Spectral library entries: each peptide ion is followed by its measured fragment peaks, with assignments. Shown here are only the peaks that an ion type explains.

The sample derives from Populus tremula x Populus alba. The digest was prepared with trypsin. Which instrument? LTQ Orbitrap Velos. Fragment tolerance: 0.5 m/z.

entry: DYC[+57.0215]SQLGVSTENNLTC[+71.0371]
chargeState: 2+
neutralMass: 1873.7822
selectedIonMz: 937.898
peak_mz: [439.19,635.34,654.37,764.39,767.38,768.33,865.47,906.42,923.54,924.47,952.50,953.44,992.43,1010.51,1051.65,1093.58,1108.66,1109.52,1221.70,1240.61,1349.77,1581.84,1682.92]
intensity: [0.03,0.06,0.03,0.03,0.10,0.06,0.07,0.18,1.00,0.29,0.48,0.18,0.06,0.10,0.04,0.03,0.21,0.11,0.07,0.08,0.05,0.03,0.07]
annotation: ["b3","y5","b5","y6","b6","b6 13C","y7","b8-NH3","b8","b8 13C","y8","y8 13C","b9-H2O","b9","y9","b10-H2O","y10","y10 13C","y11","b11","y12","b14","b15"]
Confidence: 90%

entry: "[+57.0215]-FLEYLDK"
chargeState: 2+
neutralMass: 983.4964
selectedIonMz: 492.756
peak_mz: [147.16,177.14,245.16,262.10,290.17,318.19,375.30,447.25,538.29,539.43,610.39,611.36,667.42,668.40,780.48,781.55,838.52,839.62]
intensity: [0.02,0.18,0.06,0.05,0.66,0.19,0.02,0.07,0.15,0.05,0.04,0.02,1.00,0.31,0.13,0.08,0.03,0.01]
annotation: ["y1","a1","y2-NH3","y2","a2","b2","y3","b3","y4","y4 13C","b4","b4 13C","y5","y5 13C","y6","y6 13C","b6","b6 13C"]
Confidence: 85%